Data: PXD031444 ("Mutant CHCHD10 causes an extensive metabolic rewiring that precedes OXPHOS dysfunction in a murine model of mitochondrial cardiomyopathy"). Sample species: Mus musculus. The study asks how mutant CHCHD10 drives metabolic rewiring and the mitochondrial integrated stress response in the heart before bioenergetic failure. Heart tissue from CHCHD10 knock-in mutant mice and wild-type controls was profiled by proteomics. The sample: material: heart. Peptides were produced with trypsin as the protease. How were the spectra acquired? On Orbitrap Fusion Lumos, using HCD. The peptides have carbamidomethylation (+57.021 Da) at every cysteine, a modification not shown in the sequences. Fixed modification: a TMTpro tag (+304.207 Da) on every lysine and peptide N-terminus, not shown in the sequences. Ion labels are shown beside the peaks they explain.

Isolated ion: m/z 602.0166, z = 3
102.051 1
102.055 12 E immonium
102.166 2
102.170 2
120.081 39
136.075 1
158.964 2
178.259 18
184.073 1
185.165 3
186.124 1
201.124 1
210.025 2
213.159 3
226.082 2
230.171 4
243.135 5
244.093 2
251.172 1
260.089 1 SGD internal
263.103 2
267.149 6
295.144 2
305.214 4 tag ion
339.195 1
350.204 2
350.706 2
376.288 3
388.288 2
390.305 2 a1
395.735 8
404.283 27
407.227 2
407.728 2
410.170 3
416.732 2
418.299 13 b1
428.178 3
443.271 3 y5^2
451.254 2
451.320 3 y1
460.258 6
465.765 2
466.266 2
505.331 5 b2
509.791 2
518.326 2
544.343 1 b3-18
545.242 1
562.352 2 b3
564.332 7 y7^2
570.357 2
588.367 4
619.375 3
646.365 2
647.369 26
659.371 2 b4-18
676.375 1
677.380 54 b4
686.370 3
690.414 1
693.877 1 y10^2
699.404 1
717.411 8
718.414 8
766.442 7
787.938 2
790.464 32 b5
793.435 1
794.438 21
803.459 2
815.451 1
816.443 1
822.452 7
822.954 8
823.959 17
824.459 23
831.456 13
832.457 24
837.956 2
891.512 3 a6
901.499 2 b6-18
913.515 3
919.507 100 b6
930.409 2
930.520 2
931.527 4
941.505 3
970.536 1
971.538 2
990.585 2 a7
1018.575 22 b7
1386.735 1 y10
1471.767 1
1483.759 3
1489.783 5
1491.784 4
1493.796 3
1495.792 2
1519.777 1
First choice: ISGDLEVLAEK + a sodium ion in place of a proton (+21.982 Da) (site open) (0.90)